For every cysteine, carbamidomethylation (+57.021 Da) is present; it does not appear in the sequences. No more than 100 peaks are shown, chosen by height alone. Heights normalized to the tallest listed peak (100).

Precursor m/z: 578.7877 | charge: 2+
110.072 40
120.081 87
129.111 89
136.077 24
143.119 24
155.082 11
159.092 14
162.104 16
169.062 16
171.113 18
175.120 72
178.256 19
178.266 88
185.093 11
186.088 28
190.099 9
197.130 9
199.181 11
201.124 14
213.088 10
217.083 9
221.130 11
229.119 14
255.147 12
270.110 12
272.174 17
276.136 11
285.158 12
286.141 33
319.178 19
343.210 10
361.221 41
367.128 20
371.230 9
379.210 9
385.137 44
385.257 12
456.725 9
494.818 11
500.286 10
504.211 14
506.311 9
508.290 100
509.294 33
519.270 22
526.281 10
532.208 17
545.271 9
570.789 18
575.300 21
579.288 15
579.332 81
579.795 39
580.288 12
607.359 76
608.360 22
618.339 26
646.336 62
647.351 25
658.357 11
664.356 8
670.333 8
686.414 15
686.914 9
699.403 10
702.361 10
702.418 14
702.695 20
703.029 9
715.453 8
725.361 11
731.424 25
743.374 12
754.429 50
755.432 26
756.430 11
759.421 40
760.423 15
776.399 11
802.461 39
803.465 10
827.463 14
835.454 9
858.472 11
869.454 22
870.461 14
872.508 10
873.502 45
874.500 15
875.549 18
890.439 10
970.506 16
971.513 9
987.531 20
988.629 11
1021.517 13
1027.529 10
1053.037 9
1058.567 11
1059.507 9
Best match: EGTDFVFSVR (99%)
Modifications: none
Elemental formula: C52H77N13O17
Precursor error: +4.2 ppm
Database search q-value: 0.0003
From protein: histidine kinase (RHE_CH00030, Q2KE73)
Location: 775-784
Precursor neutral mass: 1155.561 Da
Peaks accounted for: immonium F (120.081), b(2)-H2O (169.062), y(1) (175.120), b(3)-H2O (270.110), y(3)-H2O (343.210), y(3) (361.221), b(4)-H2O (385.137), y(4) (508.290), y(4) 13C (509.294), b(5)-H2O (532.208), y(5) (607.359), y(5) 13C (608.360), y(6) (754.429), y(7) (869.454), y(7) 13C (870.461), y(8) (970.506), y(8) 13C (971.513), y(9) (1027.529)
Likely also present: VADLLATAMPR, charge 2, m/z 579.32; its peaks: b(2) (171.113), y(2) (272.174), b(3) (286.141), y(5) (575.300), y(6) (646.336), b(8) (755.432), y(7) (759.421), y(8) (872.508), y(9) (987.531), y(10) (1058.567)

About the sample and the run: The sample analysed here came from Rhizobium etli CFN 42. Conditions of this sample: strain: CFN42; material: bacteroids from root nodules; setting: symbiosis with Phaseolus vulgaris; time: 18 days post-inoculation. The proteins underwent trypsin digestion. Recorded with HCD fragmentation (instrument: LTQ).